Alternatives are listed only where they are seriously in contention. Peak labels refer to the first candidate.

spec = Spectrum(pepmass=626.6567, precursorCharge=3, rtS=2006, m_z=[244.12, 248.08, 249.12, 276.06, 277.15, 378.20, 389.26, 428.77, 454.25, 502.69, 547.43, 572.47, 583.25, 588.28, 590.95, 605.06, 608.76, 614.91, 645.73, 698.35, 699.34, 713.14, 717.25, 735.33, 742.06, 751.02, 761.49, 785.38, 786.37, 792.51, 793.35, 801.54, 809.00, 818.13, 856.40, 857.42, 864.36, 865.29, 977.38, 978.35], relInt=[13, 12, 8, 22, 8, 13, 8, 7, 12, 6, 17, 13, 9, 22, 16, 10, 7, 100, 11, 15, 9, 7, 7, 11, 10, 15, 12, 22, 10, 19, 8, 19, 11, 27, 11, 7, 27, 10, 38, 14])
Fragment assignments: 244.12 is y2+; 277.15 is b2+; 378.20 is b3+; 428.77 is y8++; 454.25 is y4+; 502.69 is b9-H2O++; 547.43 is b10++; 572.47 is y11++; 583.25 is y5+; 588.28 is b5+; 590.95 is b11++; 645.73 is y12++; 698.35 is y6+; 699.34 is y6+ iso1; 713.14 is b13++; 717.25 is b6-H2O+; 735.33 is b6+; 751.02 is y14++; 761.49 is b14++; 785.38 is y7+; 786.37 is y7+ iso1; 792.51 is b7+ or y15-H2O++; 801.54 is y15++; 809.00 is b15-H2O++; 818.13 is b15++; 856.40 is y8+
Proposed sequence: YLTPIFGTEASDEPLPK (0.99)
Molecular formula: C87H132N18O28
Intensity explained: 55%
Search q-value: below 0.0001
Order not fixed by the main ion series: Y1-L2, P4-I5, G7-E9, P16-K17

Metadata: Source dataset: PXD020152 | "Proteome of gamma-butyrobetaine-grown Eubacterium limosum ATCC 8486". Sampled organism(s): Eubacterium limosum. Sample details: strain: ATCC 8486; genome: CP019962.1; material: cells; treatment: gamma-butyrobetaine as growth substrate; dose: 50 mM; medium: defined anaerobic low salt medium. Proteins were proteolysed with trypsin. The data come from Orbitrap Fusion. The fragment scans are low resolution (about ±0.5 m/z).